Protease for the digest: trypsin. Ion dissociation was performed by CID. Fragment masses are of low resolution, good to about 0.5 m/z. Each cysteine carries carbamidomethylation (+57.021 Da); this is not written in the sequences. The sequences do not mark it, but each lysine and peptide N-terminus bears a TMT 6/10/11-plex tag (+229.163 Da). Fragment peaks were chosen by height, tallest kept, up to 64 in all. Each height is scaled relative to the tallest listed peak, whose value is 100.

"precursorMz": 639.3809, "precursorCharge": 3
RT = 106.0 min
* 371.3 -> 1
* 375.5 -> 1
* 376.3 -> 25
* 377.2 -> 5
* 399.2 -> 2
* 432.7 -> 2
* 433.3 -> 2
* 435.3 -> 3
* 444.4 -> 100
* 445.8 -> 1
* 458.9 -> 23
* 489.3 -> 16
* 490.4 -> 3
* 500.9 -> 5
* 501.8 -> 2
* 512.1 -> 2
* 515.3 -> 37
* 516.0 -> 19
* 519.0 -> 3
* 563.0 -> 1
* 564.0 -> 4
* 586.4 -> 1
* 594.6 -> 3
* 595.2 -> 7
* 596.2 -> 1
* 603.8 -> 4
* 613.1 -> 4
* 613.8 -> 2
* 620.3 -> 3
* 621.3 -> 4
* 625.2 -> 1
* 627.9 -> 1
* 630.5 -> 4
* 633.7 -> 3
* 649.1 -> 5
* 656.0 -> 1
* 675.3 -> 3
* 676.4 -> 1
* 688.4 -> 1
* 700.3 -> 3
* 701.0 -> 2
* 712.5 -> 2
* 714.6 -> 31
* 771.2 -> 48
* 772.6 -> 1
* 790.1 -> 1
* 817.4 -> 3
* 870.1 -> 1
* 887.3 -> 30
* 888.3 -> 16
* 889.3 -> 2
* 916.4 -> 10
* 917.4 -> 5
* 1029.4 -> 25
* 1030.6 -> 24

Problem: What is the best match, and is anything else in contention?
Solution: VIPYDVLPDWLK
Conf.: almost certain
Competing matches: none

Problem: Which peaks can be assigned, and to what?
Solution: 376.3 (y1); 377.2 (y1 M+1); 444.4 (y5++); 458.9 (b6++); 489.3 (y2); 490.4 (y2 M+1); 500.9 (y6++); 515.3 (b7++); 564.0 (b8++); 621.3 (b9++); 675.3 (y3); 676.4 (y3 M+1); 714.6 (b10++); 771.2 (b11++); 817.4 (b5); 887.3 (y5); 888.3 (y5 M+1); 916.4 (b6); 917.4 (b6 M+1); 1029.4 (b7)